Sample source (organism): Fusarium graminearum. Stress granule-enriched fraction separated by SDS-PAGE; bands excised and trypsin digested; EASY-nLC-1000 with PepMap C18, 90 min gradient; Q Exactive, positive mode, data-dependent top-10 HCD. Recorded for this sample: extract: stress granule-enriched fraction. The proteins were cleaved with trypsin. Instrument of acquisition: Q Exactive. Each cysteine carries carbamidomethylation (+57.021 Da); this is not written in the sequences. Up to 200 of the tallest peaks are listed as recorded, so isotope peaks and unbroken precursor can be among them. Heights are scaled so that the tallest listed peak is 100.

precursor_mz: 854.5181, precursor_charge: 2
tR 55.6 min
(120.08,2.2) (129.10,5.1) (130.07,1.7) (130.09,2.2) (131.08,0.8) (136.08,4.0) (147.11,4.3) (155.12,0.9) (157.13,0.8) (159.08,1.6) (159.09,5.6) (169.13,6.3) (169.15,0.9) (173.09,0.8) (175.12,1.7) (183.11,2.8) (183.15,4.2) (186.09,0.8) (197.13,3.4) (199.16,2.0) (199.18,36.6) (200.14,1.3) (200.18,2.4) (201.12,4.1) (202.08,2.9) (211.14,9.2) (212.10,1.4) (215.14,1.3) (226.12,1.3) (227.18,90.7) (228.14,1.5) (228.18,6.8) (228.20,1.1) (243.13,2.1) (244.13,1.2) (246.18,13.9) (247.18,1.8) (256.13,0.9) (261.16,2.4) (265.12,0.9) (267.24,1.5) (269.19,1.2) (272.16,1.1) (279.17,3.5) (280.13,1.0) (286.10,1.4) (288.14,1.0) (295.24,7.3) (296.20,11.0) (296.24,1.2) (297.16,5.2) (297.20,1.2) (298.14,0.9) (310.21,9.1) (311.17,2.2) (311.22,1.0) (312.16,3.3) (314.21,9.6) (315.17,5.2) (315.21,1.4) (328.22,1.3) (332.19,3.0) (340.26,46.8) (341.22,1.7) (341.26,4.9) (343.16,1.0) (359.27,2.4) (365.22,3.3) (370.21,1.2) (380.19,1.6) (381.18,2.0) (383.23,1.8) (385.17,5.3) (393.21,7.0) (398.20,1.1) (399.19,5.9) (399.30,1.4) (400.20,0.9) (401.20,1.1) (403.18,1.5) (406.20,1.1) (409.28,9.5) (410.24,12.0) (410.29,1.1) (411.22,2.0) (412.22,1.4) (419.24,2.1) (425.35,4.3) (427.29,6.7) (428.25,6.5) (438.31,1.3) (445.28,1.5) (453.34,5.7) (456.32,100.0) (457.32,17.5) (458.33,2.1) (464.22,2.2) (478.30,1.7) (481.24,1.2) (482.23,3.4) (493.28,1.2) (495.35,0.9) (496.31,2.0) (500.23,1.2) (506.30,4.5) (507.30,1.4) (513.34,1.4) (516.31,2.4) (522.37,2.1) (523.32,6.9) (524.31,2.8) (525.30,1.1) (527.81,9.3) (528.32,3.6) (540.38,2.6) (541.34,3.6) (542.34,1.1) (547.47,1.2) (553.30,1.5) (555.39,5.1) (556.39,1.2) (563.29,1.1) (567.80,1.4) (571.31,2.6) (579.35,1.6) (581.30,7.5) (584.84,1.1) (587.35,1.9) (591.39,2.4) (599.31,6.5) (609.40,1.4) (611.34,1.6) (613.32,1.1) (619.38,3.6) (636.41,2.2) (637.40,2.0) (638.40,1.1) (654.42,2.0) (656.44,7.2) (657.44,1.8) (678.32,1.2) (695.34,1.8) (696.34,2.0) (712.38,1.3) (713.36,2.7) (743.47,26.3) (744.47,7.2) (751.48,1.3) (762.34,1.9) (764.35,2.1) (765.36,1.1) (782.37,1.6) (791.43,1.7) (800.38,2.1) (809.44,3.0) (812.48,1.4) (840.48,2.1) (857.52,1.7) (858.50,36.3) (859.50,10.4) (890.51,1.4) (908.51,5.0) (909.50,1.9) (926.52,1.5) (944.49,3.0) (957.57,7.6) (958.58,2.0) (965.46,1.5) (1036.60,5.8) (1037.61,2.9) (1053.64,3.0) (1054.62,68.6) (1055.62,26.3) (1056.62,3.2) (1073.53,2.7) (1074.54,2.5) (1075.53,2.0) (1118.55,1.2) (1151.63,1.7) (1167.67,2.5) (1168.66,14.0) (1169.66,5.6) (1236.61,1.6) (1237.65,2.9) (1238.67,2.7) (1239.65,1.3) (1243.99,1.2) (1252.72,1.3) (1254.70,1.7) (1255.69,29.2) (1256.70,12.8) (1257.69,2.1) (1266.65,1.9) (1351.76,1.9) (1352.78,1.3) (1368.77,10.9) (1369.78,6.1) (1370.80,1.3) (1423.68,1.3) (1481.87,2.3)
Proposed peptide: LLIISNPVN[+0.9840]STVPIVK
Estimated confidence: 0.99
Modifications: deamidation on N9 | Chemical formula: C79H138N18O23 | Calculated mass: 1707.0182 Da | Intensity explained: 76% | Cleavages seen: 14 of 15 | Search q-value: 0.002 | Protein match: Malate dehydrogenase (FUG_LOCUS477691, A0A2H3HBP4) | Location: 133-148 | Taxon: Gibberella zeae | Neutral mass: 1707.022 Da | Stretches of unproven order: none
Matched peaks:
y1-H2O 129.10
y1-NH3 130.09
y1 147.11
PV-CO internal 169.13
IS-H2O internal 183.11
PI-CO internal 183.15
PV internal 197.13
a2 199.18
a2 13C 200.18
IS internal 201.12
SN internal 202.08
PI internal 211.14
NP internal 212.10
b2 227.18
b2 13C 228.18
y2 246.18
y2 13C 247.18
IIS-H2O internal 296.20
ISN-H2O internal 297.16
IIS-H2O internal 13C 297.20
VPI internal 310.21
NPV internal 311.17
VPI internal 13C 311.22
PVN[+0.9840] internal 312.16
IIS internal 314.21
ISN internal 315.17
b3 340.26
b3 13C 341.26
y3 359.27
SNPV internal 398.20
PVN[+0.9840]S internal 399.19
VN[+0.9840]ST internal 403.18
VPIV internal 409.28
VPIV internal 13C 410.29
ISNP internal 412.22
a4 425.35
LIIS internal 427.29
IISN internal 428.25
y4-H2O 438.31
b4 453.34
y4 456.32
y4 13C 457.32
y4 13C2 458.33
b5-H2O 522.37
y10(2+) 527.81
y10(2+) 13C 528.32
b5 540.38
y5 555.39
y5 13C 556.39
PVN[+0.9840]STV internal 599.31
b6-H2O 636.41
b6-NH3 637.40
b6-NH3 13C 638.40
b6 654.42
y6 656.44
y6 13C 657.44
y7 743.47
y7 13C 744.47
b7 751.48
y8-H2O 840.48
y8 858.50
y8 13C 859.50
y9 957.57
y9 13C 958.58
y10-H2O 1036.60
y10 1054.62
y10 13C 1055.62
y10 13C2 1056.62
y11-NH3 1151.63
y11 1168.66
y11 13C 1169.66
y12-NH3 1238.67
b12 1252.72
y12 1255.69
y12 13C 1256.70
y12 13C2 1257.69
y13-NH3 1351.76
y13 1368.77
y13 13C 1369.78
y14 1481.87